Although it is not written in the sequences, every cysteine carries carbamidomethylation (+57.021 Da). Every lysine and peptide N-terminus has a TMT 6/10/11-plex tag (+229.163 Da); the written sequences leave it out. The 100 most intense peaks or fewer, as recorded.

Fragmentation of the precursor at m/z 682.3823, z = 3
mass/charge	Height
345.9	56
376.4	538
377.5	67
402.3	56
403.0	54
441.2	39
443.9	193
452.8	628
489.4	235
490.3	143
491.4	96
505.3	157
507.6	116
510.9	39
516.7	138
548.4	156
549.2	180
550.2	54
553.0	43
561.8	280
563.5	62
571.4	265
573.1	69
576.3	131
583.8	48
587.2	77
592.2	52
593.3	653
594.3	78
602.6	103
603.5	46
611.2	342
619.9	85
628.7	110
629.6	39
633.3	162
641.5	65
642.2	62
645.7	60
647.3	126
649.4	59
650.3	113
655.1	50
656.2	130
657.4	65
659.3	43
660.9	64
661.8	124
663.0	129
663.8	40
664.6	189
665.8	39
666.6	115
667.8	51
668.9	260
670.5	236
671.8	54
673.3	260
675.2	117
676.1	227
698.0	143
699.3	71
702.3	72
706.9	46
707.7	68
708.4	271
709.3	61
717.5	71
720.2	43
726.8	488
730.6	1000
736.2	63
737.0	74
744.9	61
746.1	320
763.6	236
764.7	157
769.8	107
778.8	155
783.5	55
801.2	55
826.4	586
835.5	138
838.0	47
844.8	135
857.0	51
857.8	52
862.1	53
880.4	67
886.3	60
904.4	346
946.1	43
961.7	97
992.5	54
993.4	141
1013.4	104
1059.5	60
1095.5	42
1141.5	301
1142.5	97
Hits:
1. SYLPPPEQPSSGSLK, probability 0.99
Calculated mass: 2044.1247 Da
Cleavages seen: 9 of 14
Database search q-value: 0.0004
Source protein: RNA-binding protein 26 (Rbm26, Q6NZN0)
Residues: 80-94
Taxon: Mus musculus
Observed mass: 2044.125 Da
Labelled peaks: 376.4 y1, 377.5 y1 13C, 452.8 y7++, 489.4 y2, 516.7 y8++, 571.4 b8++, 576.3 y3, 593.3 b3, 594.3 b3 13C, 619.9 b9++, 633.3 y4, 698.0 b11-H2O++, 726.8 y12++, 769.8 b13-H2O++, 778.8 b13++, 783.5 y13++, 826.4 b14-H2O++, 835.5 b14++, 904.4 y7, 1013.4 b7, 1141.5 b8, 1142.5 b8 13C

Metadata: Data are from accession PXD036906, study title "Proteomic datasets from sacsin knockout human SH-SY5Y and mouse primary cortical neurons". Source organism: Mus musculus. Protein digestion was performed with trypsin. Ion dissociation was performed by CID. Fragment masses are of low resolution, good to about 0.5 m/z.